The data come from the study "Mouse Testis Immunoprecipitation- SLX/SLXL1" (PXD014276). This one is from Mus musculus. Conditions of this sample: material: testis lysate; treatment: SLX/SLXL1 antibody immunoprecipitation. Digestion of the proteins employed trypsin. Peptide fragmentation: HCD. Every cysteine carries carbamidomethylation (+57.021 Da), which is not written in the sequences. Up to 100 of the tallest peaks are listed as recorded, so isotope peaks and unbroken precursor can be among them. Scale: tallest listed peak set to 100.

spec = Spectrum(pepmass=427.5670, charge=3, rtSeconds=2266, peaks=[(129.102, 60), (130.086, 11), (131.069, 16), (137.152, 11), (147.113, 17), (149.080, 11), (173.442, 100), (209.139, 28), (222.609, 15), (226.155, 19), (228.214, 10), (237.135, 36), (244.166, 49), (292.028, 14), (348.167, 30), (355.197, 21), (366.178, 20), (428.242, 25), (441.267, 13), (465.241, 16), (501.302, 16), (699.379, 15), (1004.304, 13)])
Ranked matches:
1. HVEVDSLKEPK (99%)
Calculated monoisotopic mass: 1279.6772 Da
Intensity explained: 57%
Backbone bonds with an ion: 6 of 10
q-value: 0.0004
Identified fragments: 147.113: y1, 244.166: y2, 501.302: y4, 237.135: b2, 366.178: b3, 465.241: b4, 129.102: y1-H2O, 130.086: y1-NH3, 226.155: y2-H2O, 355.197: y3-H2O, 348.167: b3-H2O, 209.139: a2